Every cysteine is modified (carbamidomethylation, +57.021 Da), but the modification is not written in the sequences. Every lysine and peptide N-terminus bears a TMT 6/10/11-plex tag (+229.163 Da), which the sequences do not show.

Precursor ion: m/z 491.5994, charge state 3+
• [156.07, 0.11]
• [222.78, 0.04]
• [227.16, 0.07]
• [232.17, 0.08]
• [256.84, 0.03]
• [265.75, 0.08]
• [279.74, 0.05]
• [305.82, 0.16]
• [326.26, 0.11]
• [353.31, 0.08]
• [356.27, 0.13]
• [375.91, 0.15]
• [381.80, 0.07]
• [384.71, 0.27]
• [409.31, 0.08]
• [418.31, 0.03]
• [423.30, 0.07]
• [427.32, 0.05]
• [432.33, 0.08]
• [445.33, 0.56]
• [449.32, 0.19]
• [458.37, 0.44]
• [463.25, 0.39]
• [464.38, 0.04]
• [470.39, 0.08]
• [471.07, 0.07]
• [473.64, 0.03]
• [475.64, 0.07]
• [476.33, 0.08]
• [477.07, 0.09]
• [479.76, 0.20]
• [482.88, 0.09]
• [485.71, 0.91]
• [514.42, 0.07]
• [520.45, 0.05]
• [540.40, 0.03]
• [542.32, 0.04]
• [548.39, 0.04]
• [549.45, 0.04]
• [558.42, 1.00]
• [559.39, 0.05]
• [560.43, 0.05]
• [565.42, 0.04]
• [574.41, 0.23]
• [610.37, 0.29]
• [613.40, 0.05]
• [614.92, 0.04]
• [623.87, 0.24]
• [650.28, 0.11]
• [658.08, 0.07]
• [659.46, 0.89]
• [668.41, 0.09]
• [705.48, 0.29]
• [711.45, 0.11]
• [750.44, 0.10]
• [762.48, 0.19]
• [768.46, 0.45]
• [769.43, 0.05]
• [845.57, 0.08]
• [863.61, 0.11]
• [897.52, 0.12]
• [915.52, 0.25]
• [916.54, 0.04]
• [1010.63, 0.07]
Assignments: 156.07 is y1, 227.16 is y2, 305.82 is y5²⁺, 326.26 is y3, 353.31 is b4²⁺, 356.27 is y6²⁺, 375.91 is y7-H2O²⁺, 381.80 is b5²⁺, 384.71 is y7²⁺, 423.30 is b6-H2O²⁺, 427.32 is b2-H2O, 432.33 is b6²⁺, 445.33 is b2, 449.32 is y8-H2O²⁺, 458.37 is y8²⁺, 463.25 is y4, 464.38 is y4 iso1, 485.71 is prec-H2O³⁺, 540.40 is b3-H2O, 558.42 is b3, 559.39 is b3 iso1, 574.41 is b8²⁺, 610.37 is y5, 614.92 is b9-H2O²⁺, 623.87 is b9²⁺, 659.46 is b10²⁺, 705.48 is b4, 711.45 is y6, 750.44 is y7-H2O, 762.48 is b5, 768.46 is y7, 769.43 is y7 iso1, 845.57 is b6-H2O, 863.61 is b6, 897.52 is y8-H2O, 915.52 is y8, 916.54 is y8 iso1, 1010.63 is b7
Peptide call: NTLFGTFHVAH
Probability: 0.99
Mods: only the fixed ones
Chemical formula: C66[13C]4H102N17[15N]O17
Error: -0.8 ppm
Taxon: Homo sapiens
Observed mass: 1471.776 Da
Cleavage: one end was not made by the enzyme

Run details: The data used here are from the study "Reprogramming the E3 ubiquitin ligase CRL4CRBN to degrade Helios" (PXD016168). The sample comes from Homo sapiens. Experimental condition: run type: fraction series; strain: Jurkat; material: cells; health: T-cell acute lymphoblastic leukemia cell line; time: 4 hours; tmt channels: vehicle (DMSO) x3, ALV1 1 µM, ALV2 1 µM; fraction: 12. Digestion of the proteins employed trypsin. The peptide ions were fragmented by CID; the mass spectrometer was Orbitrap Fusion Lumos. MS2 resolution: low (0.5 m/z tolerance).